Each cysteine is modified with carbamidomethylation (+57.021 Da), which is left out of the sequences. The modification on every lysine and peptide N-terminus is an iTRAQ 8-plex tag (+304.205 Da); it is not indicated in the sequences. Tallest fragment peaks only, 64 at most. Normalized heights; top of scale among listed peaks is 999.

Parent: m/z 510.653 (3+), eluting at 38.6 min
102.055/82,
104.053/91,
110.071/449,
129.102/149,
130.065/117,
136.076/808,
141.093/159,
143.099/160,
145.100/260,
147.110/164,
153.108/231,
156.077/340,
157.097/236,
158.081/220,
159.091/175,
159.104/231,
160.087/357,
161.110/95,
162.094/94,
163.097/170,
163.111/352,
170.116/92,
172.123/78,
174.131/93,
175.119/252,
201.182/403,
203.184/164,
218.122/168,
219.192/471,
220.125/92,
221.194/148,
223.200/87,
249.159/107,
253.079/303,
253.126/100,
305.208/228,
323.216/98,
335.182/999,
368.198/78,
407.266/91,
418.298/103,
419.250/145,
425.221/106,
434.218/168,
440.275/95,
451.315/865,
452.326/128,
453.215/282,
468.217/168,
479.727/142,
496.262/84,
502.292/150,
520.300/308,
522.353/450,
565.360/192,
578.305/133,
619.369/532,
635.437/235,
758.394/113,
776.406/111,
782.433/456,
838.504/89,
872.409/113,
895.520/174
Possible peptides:
  NTVYILAK - 99%
Formula: C57[13C]14H120N16[15N]2O18; Explained intensity: 29%; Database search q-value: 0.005; Precursor neutral mass: 1528.937 Da; Order not fixed by the main ion series: none
Peak identities:
mz,ion
451.315,y1+
136.076,Y immonium
619.369,b3+
782.433,b4+
522.353,y2+
520.300,b2+
635.437,y3+
895.520,b5+
502.292,b2-H2O+
419.250,b1+

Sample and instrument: organism=Penaeus vannamei. Recorded for this sample: material: hepatopancreas; treatment: white spot syndrome virus infection; time: 12 h post infection. Enzymatic digestion was performed using trypsin. Instrument for these spectra: Q Exactive HF.